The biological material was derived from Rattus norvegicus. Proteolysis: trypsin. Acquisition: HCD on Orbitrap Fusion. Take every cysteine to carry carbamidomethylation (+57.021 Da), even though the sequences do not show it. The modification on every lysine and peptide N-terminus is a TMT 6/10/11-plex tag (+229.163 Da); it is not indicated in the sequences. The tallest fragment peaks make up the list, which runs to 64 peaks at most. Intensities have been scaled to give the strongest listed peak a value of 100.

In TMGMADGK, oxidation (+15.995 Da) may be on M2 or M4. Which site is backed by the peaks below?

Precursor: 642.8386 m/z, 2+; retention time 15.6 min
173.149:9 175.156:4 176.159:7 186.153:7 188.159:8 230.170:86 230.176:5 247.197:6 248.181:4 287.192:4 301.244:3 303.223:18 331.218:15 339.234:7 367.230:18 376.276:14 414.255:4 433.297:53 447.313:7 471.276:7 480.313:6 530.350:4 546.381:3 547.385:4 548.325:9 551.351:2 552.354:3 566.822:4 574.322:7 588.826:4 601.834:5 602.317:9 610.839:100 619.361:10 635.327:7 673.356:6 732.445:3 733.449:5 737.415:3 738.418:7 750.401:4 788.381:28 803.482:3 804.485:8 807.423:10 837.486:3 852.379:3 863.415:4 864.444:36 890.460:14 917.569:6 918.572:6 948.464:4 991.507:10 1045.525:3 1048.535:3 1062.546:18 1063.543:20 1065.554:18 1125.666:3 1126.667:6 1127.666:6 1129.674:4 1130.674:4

M2, not M4, is consistent with y5 at 750.401 and y6 at 807.423. Site: M2. Peptide: TM(+15.99)GMADGK.

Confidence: almost certain
Peak assignments: 376.276 (y1), 433.297 (y2), 548.325 (y3), 619.361 (y4), 750.401 (y5), 807.423 (y6), 331.218 (b1), 852.379 (b6), 890.460 (y7-CH4SO), 414.255 (b2-CH4SO), 471.276 (b3-CH4SO), 602.317 (b4-CH4SO), 673.356 (b5-CH4SO), 788.381 (b6-CH4SO), 303.223 (a1), 610.839 (p-CH4SO^2+), 230.170 (whole tag)